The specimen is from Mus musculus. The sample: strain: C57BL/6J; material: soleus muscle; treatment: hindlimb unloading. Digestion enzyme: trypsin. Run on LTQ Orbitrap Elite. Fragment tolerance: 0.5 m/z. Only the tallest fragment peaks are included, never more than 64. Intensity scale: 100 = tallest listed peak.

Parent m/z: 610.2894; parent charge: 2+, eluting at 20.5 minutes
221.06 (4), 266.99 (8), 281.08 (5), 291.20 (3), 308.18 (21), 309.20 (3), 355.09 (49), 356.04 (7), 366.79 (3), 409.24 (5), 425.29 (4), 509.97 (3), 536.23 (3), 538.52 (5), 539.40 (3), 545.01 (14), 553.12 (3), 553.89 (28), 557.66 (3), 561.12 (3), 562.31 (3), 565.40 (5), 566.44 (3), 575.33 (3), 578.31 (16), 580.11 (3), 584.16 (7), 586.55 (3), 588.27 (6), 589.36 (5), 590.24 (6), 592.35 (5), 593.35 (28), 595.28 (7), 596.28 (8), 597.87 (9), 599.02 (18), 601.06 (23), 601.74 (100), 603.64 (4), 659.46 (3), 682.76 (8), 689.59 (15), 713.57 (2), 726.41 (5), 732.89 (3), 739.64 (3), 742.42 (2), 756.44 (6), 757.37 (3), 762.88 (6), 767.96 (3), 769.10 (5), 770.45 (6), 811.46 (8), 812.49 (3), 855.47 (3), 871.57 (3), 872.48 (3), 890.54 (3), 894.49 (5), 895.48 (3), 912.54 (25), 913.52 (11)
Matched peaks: [(308.18, "b2"), (545.01, "y9-H2O++"), (553.89, "y9++"), (578.31, "y5-NH3"), (595.28, "y5"), (601.74, "precursor-H2O++"), (894.49, "y8-H2O"), (912.54, "y8"), (913.52, "y8 iso1")]
Suggested sequence: LH[+57.0215]TESGEFSR (prob. 85%)
Formula: C51H78N16O19
Calculated monoisotopic mass: 1218.5629 Da
Organism: Mus musculus
Measured neutral mass: 1218.564 Da
Order not fixed by the main ion series: T3-S5, G6-R10